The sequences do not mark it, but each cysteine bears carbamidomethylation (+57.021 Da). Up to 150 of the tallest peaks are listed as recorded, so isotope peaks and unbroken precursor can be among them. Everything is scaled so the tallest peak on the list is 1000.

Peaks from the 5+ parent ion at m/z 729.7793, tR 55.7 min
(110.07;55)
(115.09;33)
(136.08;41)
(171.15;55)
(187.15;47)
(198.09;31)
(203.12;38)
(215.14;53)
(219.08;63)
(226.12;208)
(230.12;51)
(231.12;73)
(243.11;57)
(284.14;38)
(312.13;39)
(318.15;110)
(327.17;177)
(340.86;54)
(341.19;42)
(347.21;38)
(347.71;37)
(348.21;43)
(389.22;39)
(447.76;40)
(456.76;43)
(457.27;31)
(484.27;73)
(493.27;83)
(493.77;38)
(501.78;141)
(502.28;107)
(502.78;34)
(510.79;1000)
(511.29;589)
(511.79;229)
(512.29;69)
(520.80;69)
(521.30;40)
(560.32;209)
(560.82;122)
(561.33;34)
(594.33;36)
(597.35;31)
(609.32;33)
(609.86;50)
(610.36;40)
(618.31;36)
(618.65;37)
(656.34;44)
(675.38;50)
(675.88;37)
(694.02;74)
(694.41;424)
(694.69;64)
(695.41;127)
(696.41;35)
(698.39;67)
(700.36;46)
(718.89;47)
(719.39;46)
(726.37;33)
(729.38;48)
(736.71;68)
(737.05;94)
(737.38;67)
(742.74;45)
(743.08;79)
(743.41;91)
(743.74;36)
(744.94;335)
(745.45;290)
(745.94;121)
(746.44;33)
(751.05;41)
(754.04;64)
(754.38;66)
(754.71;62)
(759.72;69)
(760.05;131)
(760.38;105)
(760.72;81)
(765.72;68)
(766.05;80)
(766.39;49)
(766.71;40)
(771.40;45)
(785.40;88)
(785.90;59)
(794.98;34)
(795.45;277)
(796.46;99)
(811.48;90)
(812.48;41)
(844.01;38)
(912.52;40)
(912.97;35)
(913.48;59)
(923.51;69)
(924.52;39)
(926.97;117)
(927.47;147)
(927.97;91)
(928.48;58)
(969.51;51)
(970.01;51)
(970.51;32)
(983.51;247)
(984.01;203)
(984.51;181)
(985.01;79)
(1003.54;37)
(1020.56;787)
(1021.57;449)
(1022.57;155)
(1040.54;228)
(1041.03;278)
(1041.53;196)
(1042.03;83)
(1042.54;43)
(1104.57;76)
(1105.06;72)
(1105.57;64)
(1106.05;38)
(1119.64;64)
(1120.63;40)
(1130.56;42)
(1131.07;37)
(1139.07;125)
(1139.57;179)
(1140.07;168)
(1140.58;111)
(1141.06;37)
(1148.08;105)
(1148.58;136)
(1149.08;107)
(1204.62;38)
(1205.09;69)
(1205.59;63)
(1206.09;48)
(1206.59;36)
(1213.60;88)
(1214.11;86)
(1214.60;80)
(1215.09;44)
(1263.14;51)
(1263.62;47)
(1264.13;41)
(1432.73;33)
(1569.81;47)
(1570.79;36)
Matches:
1. PTERLTITQFMNHPWINQSMVVPQTPLHTAR isolated at M+1: 90%
Modifications: none
Calculated monoisotopic mass: 3642.8552 Da
Matched intensity: 77%
Backbone bonds with an ion: 21 of 30
From protein: MAP kinase-activated protein kinase 3 (MAPKAPK3, Q16644)
Precursor neutral mass: 3643.860 Da (M+1 peak)
Explained peaks: 510.79 y9++, 1020.56 y9+, 511.29 y9++ M+1, 1021.57 y9+ M+1, 694.41 y6+, 1041.03 b17++ M+1, 795.45 y7+, 983.51 b16++, 511.79 y9++ M+2, 1040.54 b17++, 560.32 y10++, 226.12 int(PQ), 984.01 b16++ M+1, 1041.53 b17++ M+2, 984.51 b16++ M+2, 1139.57 b19-H2O++ M+1, 327.17 int(PQT), 1140.07 b19-H2O++ M+2, 1022.57 y9+ M+2, 927.47 b15++ M+1, 501.78 y9-H2O++, 1148.58 b19++ M+1, 695.41 y6+ M+1, 1139.07 b19-H2O++, 560.82 y10++ M+1, 926.97 b15++, 1140.58 b19-H2O++ M+3, 318.15 int(SMV), 1149.08 b19++ M+2, 502.28 y9-H2O++ M+1, 1148.08 b19++, 796.46 y7+ M+1, 737.05 b18+++ M+1, 927.97 b15++ M+2, 811.48 b7+, 1213.60 b20++, 785.40 b13++, 1214.11 b20++ M+1, 1042.03 b17++ M+3, 1214.60 b20++ M+2, 766.05 b19+++ M+1, 985.01 b16++ M+3, 1104.57 b18++, 694.02 b17+++, 484.27 y4+, 231.12 int(MV), 520.80 b9++, 1205.09 b20-NH3++, 512.29 y9++ M+3, 923.51 y8+, 765.72 b19+++, 736.71 b18+++, 698.39 b6+, 737.38 b18+++ M+2, 1119.64 y10+, 1205.59 b20-NH3++ M+1, 219.08 int(SM), 785.90 b13++ M+1, 928.48 b15++ M+3, 243.11 int(NQ), 110.07 imm H, 340.86 y9+++, 215.14 int(LT), 230.12 int(TQ), 1263.14 b21++, 609.86 y11++, 675.38 y12++, 766.39 b19+++ M+2, 1206.09 b20-NH3++ M+2, 187.15 int(LT-CO), 718.89 y13++, 1569.81 b13+, 719.39 y13++ M+1, 456.76 b8++, 348.21 int(PLH), 341.19 y9+++ M+1, 812.48 b7+ M+1, 521.30 b9++ M+1, 912.52 b8+, 447.76 b8-H2O++, 389.22 y7-H2O++, 284.14 int(PW), 203.12 int(MV-CO), 347.21 y3+, 1003.54 y9-NH3+, 618.65 b15+++ M+1, 675.88 y12++ M+1, 1206.59 b20-NH3++ M+3, 618.31 b15+++, 594.33 b10++, 696.41 y6+ M+2, 561.33 y10++ M+2, 502.78 y9-H2O++ M+2, 1432.73 b12+, 457.27 b8++ M+1, 597.35 y5+

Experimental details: The sample was obtained from Homo sapiens. Fragmentation was done with HCD.